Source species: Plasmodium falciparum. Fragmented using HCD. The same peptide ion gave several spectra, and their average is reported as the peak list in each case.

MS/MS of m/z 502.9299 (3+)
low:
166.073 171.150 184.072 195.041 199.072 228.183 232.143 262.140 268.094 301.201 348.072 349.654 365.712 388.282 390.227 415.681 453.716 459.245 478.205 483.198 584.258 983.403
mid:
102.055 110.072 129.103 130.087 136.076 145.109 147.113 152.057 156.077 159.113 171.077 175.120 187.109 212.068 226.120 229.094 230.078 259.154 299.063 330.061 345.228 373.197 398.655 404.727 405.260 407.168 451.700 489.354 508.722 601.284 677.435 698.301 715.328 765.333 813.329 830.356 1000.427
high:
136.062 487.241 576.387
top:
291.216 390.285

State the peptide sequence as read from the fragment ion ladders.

The precursor is at m/z 502.9299, its charge is 3+, and its neutral mass is 1505.768 Da.

Reading from the C-terminal end, the y series starts at water plus a proton (19.018):
y1 291.216: +272.198 = K(+144.10)
y2 390.285: +99.069 = V
y3 489.354: +99.069 = V
y4 576.387: +87.033 = S
y5 677.435: +101.048 = T
MH+ - last y ion: 829.34 = a gap (residues unknown)

b series, reading in from the N-terminus, initial value a proton (1.007):
b1 259.154: +258.147 = N with the terminal +144.10
b2 373.197: +114.043 = N
b3 487.241: +114.044 = N
b4 601.284: +114.043 = N
b5 715.328: +114.044 = N
b6 830.356: +115.028 = D

matched_peptide = (+144.10)-NNNNNDTSVVK(+144.10); calculated_mass = 1505.768 Da.

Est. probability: 0.99
Matched peaks:
- y2, 390.285
- y1, 291.216
- y4, 576.387
- b3, 487.241
- y3, 489.354
- b4, 601.284
- b2, 373.197
- b1, 259.154
- cleaved tag, 145.109
- b6, 830.356
- int. SV-CO, 159.113
- y5, 677.435
- b5, 715.328
- int. ND, 230.078
- b6-NH3, 813.329
- int. SV, 187.109
- int. NN, 229.094
- b8-H2O, 1000.427
- b5-NH3, 698.301
- a3, 459.245
- b4-NH3, 584.258